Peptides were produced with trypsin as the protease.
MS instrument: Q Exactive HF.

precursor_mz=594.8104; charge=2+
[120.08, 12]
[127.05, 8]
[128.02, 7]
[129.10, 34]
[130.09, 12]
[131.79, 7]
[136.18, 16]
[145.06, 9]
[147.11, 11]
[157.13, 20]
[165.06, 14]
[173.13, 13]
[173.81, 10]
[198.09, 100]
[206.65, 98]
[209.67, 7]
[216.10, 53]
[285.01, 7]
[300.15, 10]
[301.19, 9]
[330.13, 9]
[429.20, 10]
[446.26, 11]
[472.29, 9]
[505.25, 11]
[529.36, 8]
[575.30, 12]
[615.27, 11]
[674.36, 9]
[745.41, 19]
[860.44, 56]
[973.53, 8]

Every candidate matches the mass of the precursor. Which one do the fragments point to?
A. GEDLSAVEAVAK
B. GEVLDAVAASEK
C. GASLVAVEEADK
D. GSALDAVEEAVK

D: GSALDAVEEAVK. The b and y ion matches total 1 for A, 2 for B, 4 for C and 9 for D.

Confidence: firm
Peak labels: b2-H2O at 127.05 | y1-H2O at 129.10 | y1-NH3 at 130.09 | b2 at 145.06 | y1 at 147.11 | b3-H2O at 198.09 | b3 at 216.10 | int ALD at 300.15 | int EEA at 330.13 | int AVEE at 429.20 | y4 at 446.26 | y5 at 575.30 | y6 at 674.36 | y7 at 745.41 | y8 at 860.44 | y9 at 973.53